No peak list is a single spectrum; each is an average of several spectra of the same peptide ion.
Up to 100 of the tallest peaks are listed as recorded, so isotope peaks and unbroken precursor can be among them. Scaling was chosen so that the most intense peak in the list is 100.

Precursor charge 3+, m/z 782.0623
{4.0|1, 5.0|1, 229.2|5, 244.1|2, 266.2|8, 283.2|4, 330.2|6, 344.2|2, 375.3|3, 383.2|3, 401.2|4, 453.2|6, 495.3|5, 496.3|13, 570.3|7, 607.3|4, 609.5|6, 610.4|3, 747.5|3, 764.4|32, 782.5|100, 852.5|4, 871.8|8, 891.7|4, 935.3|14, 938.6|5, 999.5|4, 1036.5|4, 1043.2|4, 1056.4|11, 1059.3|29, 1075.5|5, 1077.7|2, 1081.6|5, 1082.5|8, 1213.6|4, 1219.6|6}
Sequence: KVL[+6.0201]ESAIANAEHNDGADIDDLK (0.90)
Modified residues: a heavy SILAC label on L3
Molecular formula: C92[13C]6H160N28O38
Calculated monoisotopic mass: 2343.1650 Da
Intensity explained: 25%
Bond coverage: 10 of 21
Protein: Large ribosomal subunit protein uL22 (rplV, P61175)
Residues: 49-70
Order not shown by the fragments: K1-V2, A6-I7, A8-E11, N13-D17, I18-D19, L21-K22
Fragment ions: y_20^2 = 1059.3, y_18^2 = 935.3, b_17^2 = 871.8, b_3-17 = 330.2, y_10 = 1075.5, y_11^2 = 607.3, b_20^2 = 1043.2, y_17^2 = 891.7, y_19^2 = 999.5, y_3 = 375.3, b_7 = 747.5

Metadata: Sample: Escherichia coli. The fragmentation method was HCD. Low-resolution MS/MS; allow 0.5 m/z on fragment masses.